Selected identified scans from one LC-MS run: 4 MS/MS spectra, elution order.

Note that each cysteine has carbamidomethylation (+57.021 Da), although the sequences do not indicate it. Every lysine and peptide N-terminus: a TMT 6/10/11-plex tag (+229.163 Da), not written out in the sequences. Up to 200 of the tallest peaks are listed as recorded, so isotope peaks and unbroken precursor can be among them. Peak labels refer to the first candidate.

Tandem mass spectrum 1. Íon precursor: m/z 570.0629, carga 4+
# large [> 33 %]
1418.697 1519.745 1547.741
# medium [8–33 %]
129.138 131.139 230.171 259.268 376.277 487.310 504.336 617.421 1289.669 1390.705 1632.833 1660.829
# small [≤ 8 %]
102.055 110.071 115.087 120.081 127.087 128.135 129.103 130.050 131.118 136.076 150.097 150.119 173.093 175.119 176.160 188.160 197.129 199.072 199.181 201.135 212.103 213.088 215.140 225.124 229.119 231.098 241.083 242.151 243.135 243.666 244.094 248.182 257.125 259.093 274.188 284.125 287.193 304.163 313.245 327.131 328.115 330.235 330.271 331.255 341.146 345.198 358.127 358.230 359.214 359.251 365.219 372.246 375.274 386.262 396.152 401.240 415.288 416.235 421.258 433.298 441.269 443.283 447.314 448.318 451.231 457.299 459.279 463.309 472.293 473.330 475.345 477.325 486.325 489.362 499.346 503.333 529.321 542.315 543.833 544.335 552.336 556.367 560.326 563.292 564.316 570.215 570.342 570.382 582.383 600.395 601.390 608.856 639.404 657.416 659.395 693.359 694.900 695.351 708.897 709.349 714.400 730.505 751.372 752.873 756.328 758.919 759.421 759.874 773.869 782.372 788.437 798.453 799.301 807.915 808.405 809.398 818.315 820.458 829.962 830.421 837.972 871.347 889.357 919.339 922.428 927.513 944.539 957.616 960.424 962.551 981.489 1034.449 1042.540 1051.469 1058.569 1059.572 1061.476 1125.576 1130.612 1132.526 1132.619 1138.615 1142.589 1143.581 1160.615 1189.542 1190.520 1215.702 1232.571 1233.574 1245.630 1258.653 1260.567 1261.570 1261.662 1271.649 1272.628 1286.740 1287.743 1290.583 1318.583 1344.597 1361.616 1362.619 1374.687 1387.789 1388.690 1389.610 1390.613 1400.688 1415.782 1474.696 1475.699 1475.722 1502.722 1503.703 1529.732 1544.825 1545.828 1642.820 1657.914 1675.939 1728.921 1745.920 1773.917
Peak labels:
| m/z | ion |
|---|---|
| 102.055 | imm(E) |
| 128.135 | reporter ion |
| 129.138 | reporter ion |
| 131.139 | reporter ion |
| 173.093 | int. AT |
| 213.088 | int. TE-H2O |
| 215.140 | int. EI-CO |
| 225.124 | int. EI-H2O |
| 229.119 | int. VE |
| 230.171 | intact tag |
| 231.098 | int. TE |
| 241.083 | int. EE-H2O |
| 242.151 | int. LQ |
| 243.135 | int. EI |
| 259.093 | int. EE |
| 287.193 | b1 |
| 330.235 | a2 |
| 358.230 | b2 |
| 359.251 | y1-NH3 |
| 376.277 | y1 |
| 441.269 | b3-H2O |
| 459.279 | b3 |
| 486.325 | y2-H2O |
| 487.310 | y2-NH3 |
| 504.336 | y2 |
| 542.315 | b4-H2O |
| 560.326 | b4 |
| 600.395 | y3-NH3 |
| 617.421 | y3 |
| 659.395 | b5 |
| 730.505 | y4 |
| 788.437 | b6 |
| 927.513 | b7-NH3 |
| 944.539 | b7 |
| 1042.540 | b8-NH3 |
| 1059.572 | b8 |
| 1132.619 | a9 |
| 1160.615 | b9 |
| 1261.662 | a10 |
| 1271.649 | b10-H2O |
| 1272.628 | b10-NH3 |
| 1289.669 | b10 |
| 1390.705 | a11 |
| 1400.688 | b11-H2O |
| 1418.697 | b11 |
| 1519.745 | a12 |
| 1529.732 | b12-H2O |
| 1547.741 | b12 |
| 1632.833 | a13 |
| 1642.820 | b13-H2O |
| 1660.829 | b13 |
| 1745.920 | a14 |
| 1773.917 | b14 |
Sequences that fit:
1. GATTVERDTEEEILQK (prob. 99%)
Chemical formula: C91[13C]8H167N23[15N]2O35; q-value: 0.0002; Source protein: Chorismate mutase AroH (aroH, P19080)

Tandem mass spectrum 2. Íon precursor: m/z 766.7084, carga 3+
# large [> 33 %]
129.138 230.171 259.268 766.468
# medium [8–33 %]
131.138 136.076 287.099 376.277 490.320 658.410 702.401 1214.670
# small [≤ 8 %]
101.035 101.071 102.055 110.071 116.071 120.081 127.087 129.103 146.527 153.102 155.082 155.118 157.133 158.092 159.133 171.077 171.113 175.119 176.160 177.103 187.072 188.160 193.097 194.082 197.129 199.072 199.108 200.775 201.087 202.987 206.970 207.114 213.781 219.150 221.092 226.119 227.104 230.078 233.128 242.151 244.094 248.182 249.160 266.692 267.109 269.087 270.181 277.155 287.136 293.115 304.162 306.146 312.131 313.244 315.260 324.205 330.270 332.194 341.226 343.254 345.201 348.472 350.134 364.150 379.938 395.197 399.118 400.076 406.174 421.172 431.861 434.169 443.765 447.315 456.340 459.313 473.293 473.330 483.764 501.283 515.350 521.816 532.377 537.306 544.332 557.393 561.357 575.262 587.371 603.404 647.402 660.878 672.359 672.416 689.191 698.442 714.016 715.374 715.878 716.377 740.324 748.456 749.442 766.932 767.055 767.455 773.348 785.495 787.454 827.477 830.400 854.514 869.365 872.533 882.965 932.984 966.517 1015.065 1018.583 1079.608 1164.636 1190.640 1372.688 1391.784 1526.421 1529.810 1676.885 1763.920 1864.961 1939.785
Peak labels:
| m/z | ion |
|---|---|
| 101.071 | imm(Q) |
| 102.055 | imm(E) |
| 110.071 | imm(H) |
| 129.138 | reporter ion |
| 131.138 | reporter ion |
| 136.076 | imm(Y) |
| 158.092 | y1-NH3 |
| 175.119 | y1 |
| 230.171 | intact tag |
| 287.136 | y2-NH3 |
| 304.162 | y2 |
| 315.260 | a1 |
| 343.254 | b1 |
| 456.340 | b2 |
| 557.393 | b3 |
| 672.416 | b4 |
| 715.374 | b10²⁺ |
| 740.324 | y6 |
| 785.495 | b5 |
| 854.514 | b6-H2O |
| 869.365 | y7 |
| 872.533 | b6 |
| 1164.636 | b8 |
Sequences that fit:
1. LLTDLSYEQHEYSADER (prob. 90%)
Chemical formula: C97[13C]4H153N24[15N]O36; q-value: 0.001; Source protein: Transcriptional regulator MtlR (mtlR, P96574)

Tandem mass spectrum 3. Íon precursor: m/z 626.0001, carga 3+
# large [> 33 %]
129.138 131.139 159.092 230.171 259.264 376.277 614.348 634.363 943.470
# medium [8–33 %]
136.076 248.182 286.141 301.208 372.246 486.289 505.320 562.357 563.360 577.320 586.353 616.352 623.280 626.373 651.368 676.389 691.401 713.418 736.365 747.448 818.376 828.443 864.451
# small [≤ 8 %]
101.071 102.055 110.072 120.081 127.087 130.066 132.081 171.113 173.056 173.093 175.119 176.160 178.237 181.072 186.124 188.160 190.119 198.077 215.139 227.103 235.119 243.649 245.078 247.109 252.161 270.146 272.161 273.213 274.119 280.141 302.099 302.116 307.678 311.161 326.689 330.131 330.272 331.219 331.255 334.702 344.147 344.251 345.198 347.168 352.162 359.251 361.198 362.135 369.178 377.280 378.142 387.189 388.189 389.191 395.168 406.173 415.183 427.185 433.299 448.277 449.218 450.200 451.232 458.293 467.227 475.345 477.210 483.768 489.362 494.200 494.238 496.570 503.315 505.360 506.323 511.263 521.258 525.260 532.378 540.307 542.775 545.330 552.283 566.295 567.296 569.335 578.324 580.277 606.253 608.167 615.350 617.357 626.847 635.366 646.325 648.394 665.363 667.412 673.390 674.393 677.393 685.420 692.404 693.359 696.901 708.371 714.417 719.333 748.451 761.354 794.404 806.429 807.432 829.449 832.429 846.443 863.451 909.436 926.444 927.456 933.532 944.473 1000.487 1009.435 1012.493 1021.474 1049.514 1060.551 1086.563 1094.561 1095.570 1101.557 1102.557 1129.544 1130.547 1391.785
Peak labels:
| m/z | ion |
|---|---|
| 101.071 | imm(Q) |
| 102.055 | imm(E) |
| 129.138 | reporter ion |
| 131.139 | reporter ion |
| 159.092 | imm(W) |
| 230.171 | intact tag |
| 273.213 | a1 |
| 274.119 | int. DW-CO |
| 301.208 | b1 |
| 302.116 | int. DW |
| 330.131 | int. VDD |
| 344.251 | a2 |
| 359.251 | y1-NH3 |
| 372.246 | b2 |
| 376.277 | y1 |
| 377.280 | y1 13C |
| 458.293 | a3 |
| 486.289 | b3 |
| 505.320 | y2 |
| 506.323 | y2 13C |
| 586.353 | a4 |
| 614.348 | b4 |
| 615.350 | b4 13C |
| 616.352 | y3-H2O |
| 617.357 | y3-H2O 13C |
| 634.363 | y3 |
| 635.366 | y3 13C |
| 685.420 | a5 |
| 713.418 | b5 |
| 714.417 | b5 13C |
| 747.448 | y4 |
| 748.451 | y4 13C |
| 828.443 | b6 |
| 829.449 | b6 13C |
| 926.444 | b7-NH3 |
| 933.532 | y5 |
| 943.470 | b7 |
| 944.473 | b7 13C |
| 1101.557 | a8 |
| 1102.557 | a8 13C |
| 1129.544 | b8 |
| 1130.547 | b8 13C |
Sequences that fit:
1. AANQVDDWIEEK (prob. 99%)
Chemical formula: C77[13C]8H132N18[15N]2O27; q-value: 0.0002; Source protein: Protein-arginine kinase (mcsB, P37570)

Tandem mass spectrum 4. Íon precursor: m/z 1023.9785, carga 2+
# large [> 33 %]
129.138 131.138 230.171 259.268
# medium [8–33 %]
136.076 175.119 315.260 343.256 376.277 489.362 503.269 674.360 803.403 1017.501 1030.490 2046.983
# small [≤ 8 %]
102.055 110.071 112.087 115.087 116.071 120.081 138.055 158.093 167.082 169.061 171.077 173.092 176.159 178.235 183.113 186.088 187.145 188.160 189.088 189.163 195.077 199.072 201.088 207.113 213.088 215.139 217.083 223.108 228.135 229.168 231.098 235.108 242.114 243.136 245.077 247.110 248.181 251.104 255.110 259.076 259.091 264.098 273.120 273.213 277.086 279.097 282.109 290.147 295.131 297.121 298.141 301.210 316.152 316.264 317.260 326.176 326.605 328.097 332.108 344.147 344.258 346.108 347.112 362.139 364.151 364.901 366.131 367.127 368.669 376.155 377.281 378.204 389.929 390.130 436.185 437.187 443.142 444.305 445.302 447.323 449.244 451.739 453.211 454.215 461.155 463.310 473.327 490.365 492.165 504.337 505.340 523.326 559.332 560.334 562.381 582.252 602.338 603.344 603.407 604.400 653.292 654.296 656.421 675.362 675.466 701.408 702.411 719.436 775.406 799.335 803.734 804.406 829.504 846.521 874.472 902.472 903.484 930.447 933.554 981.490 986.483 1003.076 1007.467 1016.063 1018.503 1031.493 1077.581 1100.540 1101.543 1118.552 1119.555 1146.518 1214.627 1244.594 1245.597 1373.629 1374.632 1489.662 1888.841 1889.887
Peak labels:
| m/z | ion |
|---|---|
| 102.055 | imm(E) |
| 112.087 | imm(R-NH3) |
| 129.138 | reporter ion |
| 131.138 | reporter ion |
| 136.076 | imm(Y) |
| 158.093 | y1-NH3 |
| 175.119 | y1 |
| 230.171 | intact tag |
| 273.120 | y2-NH3 |
| 290.147 | y2 |
| 298.141 | int. VDT-H2O |
| 315.260 | a1 |
| 316.152 | int. VDT |
| 316.264 | a1 13C |
| 332.108 | int. TDD |
| 343.256 | b1 |
| 344.147 | int. DEV |
| 344.258 | b1 13C |
| 364.151 | int. YAE |
| 378.204 | int. TLY |
| 436.185 | y3-NH3 |
| 437.187 | y3-NH3 13C |
| 444.305 | b2 |
| 449.244 | int. TLYA |
| 453.211 | y3 |
| 454.215 | y3 13C |
| 461.155 | int. TDDE |
| 559.332 | b3 |
| 560.334 | b3 13C |
| 582.252 | y4 |
| 653.292 | y5 |
| 674.360 | b4 |
| 675.362 | b4 13C |
| 775.406 | a5 |
| 799.335 | y6-NH3 |
| 803.403 | b5 |
| 804.406 | b5 13C |
| 874.472 | a6 |
| 902.472 | b6 |
| 903.484 | b6 13C |
| 1017.501 | b7 |
| 1018.503 | b7 13C |
| 1030.490 | y8 |
| 1031.493 | y8 13C |
| 1100.540 | b8-H2O |
| 1101.543 | b8-H2O 13C |
| 1118.552 | b8 |
| 1119.555 | b8 13C |
| 1244.594 | y10 |
| 1245.597 | y10 13C |
| 1373.629 | y11 |
| 1374.632 | y11 13C |
| 2046.983 | parent |
Sequences that fit:
1. ITDDEVDTLYAEYDR (prob. 90%)
Chemical formula: C86[13C]4H136N19[15N]O34; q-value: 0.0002; Source protein: L-arabinose isomerase (araA, P94523)

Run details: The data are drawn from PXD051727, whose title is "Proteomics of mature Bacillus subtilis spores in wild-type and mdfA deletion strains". The sample under study is from Bacillus subtilis PY79. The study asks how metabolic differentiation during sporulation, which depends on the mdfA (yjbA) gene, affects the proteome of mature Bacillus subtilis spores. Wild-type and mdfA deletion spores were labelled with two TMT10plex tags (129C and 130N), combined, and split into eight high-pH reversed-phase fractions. Conditions of this sample: strain: PY79; material: mature spores; extract: high pH reversed-phase peptide fraction; fraction: 1. Proteins were subjected to digestion with trypsin. Note that the instrument was Orbitrap Fusion.